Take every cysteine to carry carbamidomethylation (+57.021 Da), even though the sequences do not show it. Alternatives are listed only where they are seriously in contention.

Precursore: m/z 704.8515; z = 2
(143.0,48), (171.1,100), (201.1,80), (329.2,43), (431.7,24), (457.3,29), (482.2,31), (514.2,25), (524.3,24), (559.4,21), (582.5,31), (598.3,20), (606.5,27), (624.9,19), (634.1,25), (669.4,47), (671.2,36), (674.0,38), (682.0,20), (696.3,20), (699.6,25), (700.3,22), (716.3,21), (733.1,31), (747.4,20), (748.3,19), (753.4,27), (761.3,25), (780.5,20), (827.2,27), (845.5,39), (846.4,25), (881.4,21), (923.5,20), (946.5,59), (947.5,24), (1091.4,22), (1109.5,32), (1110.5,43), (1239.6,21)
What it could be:
1. VAEYTEQLQEAK (prob. 0.90)
Mods: none; Molecular formula: C61H97N15O23; Calculated mass: 1407.6882 Da; Mass error: +0.2 ppm; Explained intensity: 42%; Backbone bonds with an ion: 5 of 11; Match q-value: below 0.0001; Species: Trichodesmium erythraeum; Order not shown by the fragments: V1-A2, Q7-K12
Identified fragments: y6 716.3; y7 845.5; y8 946.5; y9 1109.5; b2 171.1; y2-NH3 201.1; y3-H2O 329.2; y4-H2O 457.3; y9-H2O 1091.4; a2 143.0; y7+i 846.4; y8+i 947.5

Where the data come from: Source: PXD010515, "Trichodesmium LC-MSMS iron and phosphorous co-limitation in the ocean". Sample from Trichodesmium erythraeum IMS101. Conditions of this sample: strain: IMS101. The protease used was trypsin. Acquired on Orbitrap Fusion. Fragment m/z values are accurate only to about 0.5.